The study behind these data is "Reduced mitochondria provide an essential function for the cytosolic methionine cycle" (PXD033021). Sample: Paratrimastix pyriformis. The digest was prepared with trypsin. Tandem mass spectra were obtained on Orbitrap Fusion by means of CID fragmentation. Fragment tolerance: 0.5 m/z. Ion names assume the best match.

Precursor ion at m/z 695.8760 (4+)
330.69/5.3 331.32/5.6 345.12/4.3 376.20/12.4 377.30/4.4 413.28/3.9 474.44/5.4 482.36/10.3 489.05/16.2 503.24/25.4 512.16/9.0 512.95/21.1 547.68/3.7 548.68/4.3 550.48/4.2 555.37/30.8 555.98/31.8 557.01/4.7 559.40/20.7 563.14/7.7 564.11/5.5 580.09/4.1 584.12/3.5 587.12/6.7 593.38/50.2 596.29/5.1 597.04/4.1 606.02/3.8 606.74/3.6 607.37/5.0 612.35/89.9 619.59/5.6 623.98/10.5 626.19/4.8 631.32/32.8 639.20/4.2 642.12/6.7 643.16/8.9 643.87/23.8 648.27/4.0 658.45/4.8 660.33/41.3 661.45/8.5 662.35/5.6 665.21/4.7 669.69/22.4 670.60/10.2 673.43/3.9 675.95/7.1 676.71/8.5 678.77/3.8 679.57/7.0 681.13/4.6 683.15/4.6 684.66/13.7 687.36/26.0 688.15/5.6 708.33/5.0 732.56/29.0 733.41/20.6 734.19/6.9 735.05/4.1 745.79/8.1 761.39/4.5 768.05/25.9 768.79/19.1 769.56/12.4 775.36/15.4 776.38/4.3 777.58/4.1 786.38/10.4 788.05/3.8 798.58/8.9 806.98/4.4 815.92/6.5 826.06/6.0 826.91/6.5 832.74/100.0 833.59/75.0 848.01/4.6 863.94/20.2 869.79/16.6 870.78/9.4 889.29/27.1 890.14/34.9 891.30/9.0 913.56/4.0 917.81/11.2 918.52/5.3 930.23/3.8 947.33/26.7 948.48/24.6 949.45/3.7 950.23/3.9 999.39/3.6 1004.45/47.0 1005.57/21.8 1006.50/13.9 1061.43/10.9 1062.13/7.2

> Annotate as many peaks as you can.
b4²⁺ = 376.20 | b2 = 482.36 | b12³⁺ = 555.37 | y11²⁺ = 559.40 | b13³⁺ = 593.38 | b14³⁺ = 612.35 | y12²⁺ = 623.98 | b15³⁺ = 631.32 | y6 = 660.33 | y6+i = 661.45 | b10²⁺ = 732.56 | b11²⁺ = 768.05 | y7 = 775.36 | y7+i = 776.38 | b12²⁺ = 832.74 | b13²⁺ = 889.29 | y8 = 890.14 | y8+i = 891.30 | b14²⁺ = 917.81 | y9 = 947.33 | y10 = 1004.45 | y10+i = 1005.57 | b17²⁺ = 1061.43

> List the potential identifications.
(tmt)-HDLRPFELLLAELGGDDPSSTIR
ID confidence: 99%